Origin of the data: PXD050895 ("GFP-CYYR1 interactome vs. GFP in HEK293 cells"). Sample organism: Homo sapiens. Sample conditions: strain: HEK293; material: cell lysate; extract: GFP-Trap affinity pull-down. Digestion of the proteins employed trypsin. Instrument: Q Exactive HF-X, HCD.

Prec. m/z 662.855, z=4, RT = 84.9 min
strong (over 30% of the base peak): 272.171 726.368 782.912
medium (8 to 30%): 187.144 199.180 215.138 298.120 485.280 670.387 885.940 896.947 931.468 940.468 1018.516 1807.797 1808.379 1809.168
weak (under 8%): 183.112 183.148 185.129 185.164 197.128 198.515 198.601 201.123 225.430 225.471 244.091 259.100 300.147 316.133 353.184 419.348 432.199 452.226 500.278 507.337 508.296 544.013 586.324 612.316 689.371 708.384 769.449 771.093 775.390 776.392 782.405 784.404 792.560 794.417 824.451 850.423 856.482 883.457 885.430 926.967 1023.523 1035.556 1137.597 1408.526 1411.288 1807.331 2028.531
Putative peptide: WNRPGDRILDIDIPMSVGIIDPR (strong)
Mods: none
Monoisotopic mass: 2647.3904 Da
Matched intensity: 49%
Bond coverage: 9 of 22
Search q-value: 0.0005
Order not fixed by the main ion series: W1-D10, I11-D12, P14-M15, I20-D21, P22-R23
Matched peaks: 272.171 is y_2 | 500.278 is y_4 | 612.316 is b_10++ | 670.387 is y_6 | 726.368 is b_12++ | 769.449 is y_7 | 782.912 is b_13++ | 856.482 is y_8 | 896.947 is b_15++ | 931.468 is b_16-H2O++ | 940.468 is b_16++ | 1018.516 is b_18++